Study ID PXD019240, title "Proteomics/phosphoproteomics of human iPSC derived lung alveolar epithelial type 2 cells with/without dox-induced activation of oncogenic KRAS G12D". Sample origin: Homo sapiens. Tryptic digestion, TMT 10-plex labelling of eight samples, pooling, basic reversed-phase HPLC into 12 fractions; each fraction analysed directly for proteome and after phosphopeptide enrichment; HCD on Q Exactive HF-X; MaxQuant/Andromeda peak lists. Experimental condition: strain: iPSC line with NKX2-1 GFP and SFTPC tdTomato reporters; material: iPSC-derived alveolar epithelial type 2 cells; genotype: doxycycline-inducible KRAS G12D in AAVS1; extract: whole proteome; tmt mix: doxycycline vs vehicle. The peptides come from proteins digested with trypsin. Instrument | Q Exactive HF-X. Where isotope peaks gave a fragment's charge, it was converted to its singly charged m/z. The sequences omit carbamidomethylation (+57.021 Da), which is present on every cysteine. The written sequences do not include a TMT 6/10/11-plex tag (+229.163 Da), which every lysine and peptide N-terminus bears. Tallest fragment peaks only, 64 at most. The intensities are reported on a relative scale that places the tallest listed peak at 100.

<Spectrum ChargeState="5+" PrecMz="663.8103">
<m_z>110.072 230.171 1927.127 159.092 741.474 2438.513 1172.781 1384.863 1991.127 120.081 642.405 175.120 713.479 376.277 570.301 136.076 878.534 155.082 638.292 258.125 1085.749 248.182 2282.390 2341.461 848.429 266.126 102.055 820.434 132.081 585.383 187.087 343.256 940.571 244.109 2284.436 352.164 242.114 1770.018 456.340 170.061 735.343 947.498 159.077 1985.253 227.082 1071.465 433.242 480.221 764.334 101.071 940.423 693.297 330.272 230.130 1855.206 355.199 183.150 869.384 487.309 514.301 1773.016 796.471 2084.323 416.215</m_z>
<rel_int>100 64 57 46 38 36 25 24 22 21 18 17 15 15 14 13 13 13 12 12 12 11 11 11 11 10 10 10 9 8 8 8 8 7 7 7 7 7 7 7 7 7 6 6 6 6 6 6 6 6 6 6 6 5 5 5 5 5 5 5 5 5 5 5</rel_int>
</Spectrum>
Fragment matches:
* 376.28 = y1
* 1085.75 = y6
* 1172.78 = y7
* 1384.86 = y9
* 1855.21 = y11
* 343.26 = b1
* 456.34 = b2
* 585.38 = b3
* 642.41 = b4
* 741.47 = b5
* 878.53 = b6
* 713.48 = a5
* 242.11 = int. PGS
* 355.20 = int. PGSL
* 102.06 = imm E
* 110.07 = imm H
* 230.17 = intact tag
What it could be:
1. LIEGVHPGSLVEKLPDSPALAKK - secure, 99%
Modifications: only the fixed ones
Chemical formula: C141[13C]16H264N32[15N]4O40
Calculated monoisotopic mass: 3314.0149 Da
Precursor mass error: +0.1 ppm
Matched intensity: 42%
Bonds covered: 11 of 22
Species: Homo sapiens
Neutral mass: 3314.015 Da
Order not shown by the fragments: P7-E12, K13-L14, P15-D16, P18-K22